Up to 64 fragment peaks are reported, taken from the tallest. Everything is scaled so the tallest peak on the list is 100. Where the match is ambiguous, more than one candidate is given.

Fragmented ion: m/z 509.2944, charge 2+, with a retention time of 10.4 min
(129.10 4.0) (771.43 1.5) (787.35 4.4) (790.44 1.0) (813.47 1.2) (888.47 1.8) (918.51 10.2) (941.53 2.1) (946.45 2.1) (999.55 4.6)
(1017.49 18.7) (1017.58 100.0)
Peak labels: y7 (790.44), b7 (813.47), prec (1017.58)
ID: ARSDRVKSV (fairly confident)
Modifications: none
Molecular formula: C41H76N16O14
Calculated mass: 1016.5727 Da
Precursor error: +1.5 ppm
Explained intensity: 67%
Bond coverage: 2 of 8
From protein: Coatomer subunit beta' (COPB2, P35606)
Protein positions: 13-21
Measured neutral mass: 1016.574 Da
Residues whose order the peaks leave open: A1-R2, S3-K7, S8-V9

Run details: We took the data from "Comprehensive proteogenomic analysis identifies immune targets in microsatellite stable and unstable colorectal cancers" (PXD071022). Organism: Homo sapiens. Sample details: material: primary tumor tissue (colon); clinical group: colorectal adenocarcinoma; extract: HLA class I peptides (W6/32 immunoprecipitation). The peptides were measured without protease digestion. The experiment used Orbitrap Ascend as its mass spectrometer.